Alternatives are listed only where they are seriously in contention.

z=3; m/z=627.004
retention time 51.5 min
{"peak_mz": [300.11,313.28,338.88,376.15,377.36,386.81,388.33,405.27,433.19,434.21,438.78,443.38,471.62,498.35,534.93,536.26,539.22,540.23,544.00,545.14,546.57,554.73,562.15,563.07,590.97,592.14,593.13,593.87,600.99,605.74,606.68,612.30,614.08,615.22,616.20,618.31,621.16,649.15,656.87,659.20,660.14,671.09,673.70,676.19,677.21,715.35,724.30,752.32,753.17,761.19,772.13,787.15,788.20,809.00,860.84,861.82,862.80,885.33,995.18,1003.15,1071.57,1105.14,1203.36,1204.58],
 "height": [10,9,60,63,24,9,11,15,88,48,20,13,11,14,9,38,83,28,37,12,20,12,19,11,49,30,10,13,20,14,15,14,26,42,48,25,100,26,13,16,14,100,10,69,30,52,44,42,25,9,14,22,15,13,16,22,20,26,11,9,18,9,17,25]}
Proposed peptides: {"(tmt)-DNSLQSETVHYK(tmt)": "99%"}
Mods: a TMT 6/10/11-plex tag on the N-terminus and a TMT 6/10/11-plex tag on K12
Elemental formula: C76[13C]8H133N19[15N]2O27
Calculated mass: 1877.9889 Da
Intensity explained: 41%
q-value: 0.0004
From protein: E3 ubiquitin ligase Rnf157 (Rnf157, Q3TEL6)
Taxon: Mus musculus
Observed mass: 1877.990 Da
Order not fixed by the main ion series: D1-L4, S6-E7
Identified fragments: y1 376.15 | y2 539.22 | y3 676.19 | y3²⁺ 338.88 | y4²⁺ 388.33 | y5²⁺ 438.78 | y7²⁺ 546.57 | b4 659.20 | b5 787.15 | b10²⁺ 671.09 | b11²⁺ 752.32 | b8-H2O²⁺ 544.00 | precursor-H2O³⁺ 621.16 | y2 13C 540.23 | y3 13C 677.21 | b5 13C 788.20

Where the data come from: Sample organism: Mus musculus. The proteins underwent trypsin digestion. Fragmentation = CID. Fragment tolerance: 0.5 m/z.